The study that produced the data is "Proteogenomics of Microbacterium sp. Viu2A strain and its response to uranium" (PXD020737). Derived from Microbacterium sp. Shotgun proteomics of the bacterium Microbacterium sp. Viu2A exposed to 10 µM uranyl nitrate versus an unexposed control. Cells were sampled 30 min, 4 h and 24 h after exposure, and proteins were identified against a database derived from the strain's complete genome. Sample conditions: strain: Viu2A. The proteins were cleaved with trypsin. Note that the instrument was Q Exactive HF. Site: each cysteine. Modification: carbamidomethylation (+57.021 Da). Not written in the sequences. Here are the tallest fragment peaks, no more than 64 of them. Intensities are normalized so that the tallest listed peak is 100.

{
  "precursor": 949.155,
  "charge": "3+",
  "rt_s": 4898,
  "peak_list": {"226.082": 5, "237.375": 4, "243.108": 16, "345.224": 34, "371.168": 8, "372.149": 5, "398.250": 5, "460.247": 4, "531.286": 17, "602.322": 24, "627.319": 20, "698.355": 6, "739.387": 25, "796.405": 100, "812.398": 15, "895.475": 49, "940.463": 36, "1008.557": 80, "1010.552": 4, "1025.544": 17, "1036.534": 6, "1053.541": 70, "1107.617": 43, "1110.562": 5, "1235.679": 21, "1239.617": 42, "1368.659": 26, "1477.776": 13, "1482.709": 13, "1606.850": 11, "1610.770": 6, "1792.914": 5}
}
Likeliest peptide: RLQNDANQLWENQQVLVGHAADVAR
Probability correct: 99%
Modified residues: none; Elemental formula: C121H193N41O39; Explained intensity: 98%; Bonds covered: 19 of 24; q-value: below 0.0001; Measured neutral mass: 2844.443 Da; Residues whose order the peaks leave open: R1-Q3, N4-D5, V23-R25
Interpreted peaks: 243.108 is internal-QN, 345.224 is y3, 371.168 is internal-NQQ, 372.149 is internal-ENQ, 398.250 is b3, 460.247 is y4, 531.286 is y5, 602.322 is y6, 627.319 is b5, 698.355 is b6, 739.387 is y7, 796.405 is y8, 812.398 is b7, 895.475 is y9, 940.463 is b8, 1008.557 is y10, 1025.544 is b17 2+, 1036.534 is b9-NH3, 1053.541 is b9, 1107.617 is y11, 1235.679 is y12, 1239.617 is b10, 1368.659 is b11, 1477.776 is y14, 1482.709 is b12, 1606.850 is y15, 1610.770 is b13, 1792.914 is y16